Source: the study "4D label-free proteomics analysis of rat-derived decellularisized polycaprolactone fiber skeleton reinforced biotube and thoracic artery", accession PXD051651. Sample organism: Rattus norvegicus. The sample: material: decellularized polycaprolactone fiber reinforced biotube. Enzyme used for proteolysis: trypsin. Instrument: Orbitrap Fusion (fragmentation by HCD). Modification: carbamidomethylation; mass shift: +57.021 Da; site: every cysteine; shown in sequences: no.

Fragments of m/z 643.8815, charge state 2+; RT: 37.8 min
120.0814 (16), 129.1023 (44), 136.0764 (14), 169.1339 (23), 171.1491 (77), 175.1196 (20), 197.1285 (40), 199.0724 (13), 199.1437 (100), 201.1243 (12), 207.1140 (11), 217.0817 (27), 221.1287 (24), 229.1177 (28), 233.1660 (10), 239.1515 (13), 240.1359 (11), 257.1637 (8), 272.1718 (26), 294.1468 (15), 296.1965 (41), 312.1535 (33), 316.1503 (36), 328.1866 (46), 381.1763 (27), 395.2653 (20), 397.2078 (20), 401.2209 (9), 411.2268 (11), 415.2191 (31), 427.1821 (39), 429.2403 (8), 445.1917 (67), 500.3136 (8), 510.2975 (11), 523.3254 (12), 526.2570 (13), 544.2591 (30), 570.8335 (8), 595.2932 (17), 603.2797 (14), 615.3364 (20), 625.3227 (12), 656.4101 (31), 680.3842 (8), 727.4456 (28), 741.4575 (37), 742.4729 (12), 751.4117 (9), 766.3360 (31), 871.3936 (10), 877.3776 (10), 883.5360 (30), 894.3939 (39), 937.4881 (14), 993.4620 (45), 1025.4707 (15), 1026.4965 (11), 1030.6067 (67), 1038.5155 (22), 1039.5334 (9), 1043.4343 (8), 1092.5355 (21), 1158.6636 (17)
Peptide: KQFGVAPLTVAR
Confidence: very high, 99%
Modifications: none; Elemental formula: C59H99N17O15; Calculated mass: 1285.7507 Da; Error: -1.7 ppm; Residues whose order the peaks leave open: G4-V5, P7-A11
Annotation: y1 175.1196 | y6 656.4101 | y7 727.4456 | y9 883.5360 | y10 1030.6067 | y11 1158.6636 | b2 257.1637 | y11-H2O^2+ 570.8335 | b2-H2O 239.1515 | b2-NH3 240.1359 | imm. F 120.0814